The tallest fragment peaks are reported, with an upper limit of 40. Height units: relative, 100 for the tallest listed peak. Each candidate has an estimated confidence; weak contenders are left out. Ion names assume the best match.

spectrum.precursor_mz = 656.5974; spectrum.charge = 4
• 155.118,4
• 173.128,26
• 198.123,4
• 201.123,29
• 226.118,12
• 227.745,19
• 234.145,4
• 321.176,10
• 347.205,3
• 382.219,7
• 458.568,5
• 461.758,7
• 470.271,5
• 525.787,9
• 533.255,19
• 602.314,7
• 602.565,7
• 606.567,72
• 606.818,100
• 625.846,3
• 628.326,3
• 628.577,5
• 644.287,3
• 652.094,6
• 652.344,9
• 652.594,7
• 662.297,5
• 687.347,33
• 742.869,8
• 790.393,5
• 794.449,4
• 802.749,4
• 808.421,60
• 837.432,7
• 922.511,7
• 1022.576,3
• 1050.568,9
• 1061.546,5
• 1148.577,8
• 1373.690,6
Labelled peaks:
234.145: y2
321.176: y3
533.255: y5
662.297: y6
790.393: y7
1061.546: y10
1148.577: y11
1373.690: y13
687.347: y13^2
458.568: y13^3
808.421: y22^3
606.567: y22^4
837.432: y23^3
628.326: y23^4
201.123: b2
625.846: b11^2
644.287: y6-18
742.869: y14-17^2
173.128: a2
652.094: precursor-18^4
652.344: precursor-17^4
198.123: internal-PQ-28
226.118: internal-PQ
382.219: internal-PQR
606.818: y22^4 13C
628.577: y23^4 13C
652.594: precursor-17^4 13C
Match: LSPQRPLTTQQPQSGTLKEPDSSK (highly likely, 90%)
Elemental formula: C111H187N33O40
Error: -0.3 ppm
Bond coverage: 10 of 23
Observed mass: 2622.360 Da
Specificity: one end was not made by the enzyme

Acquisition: The protease used was trypsin. The fragmentation method was HCD.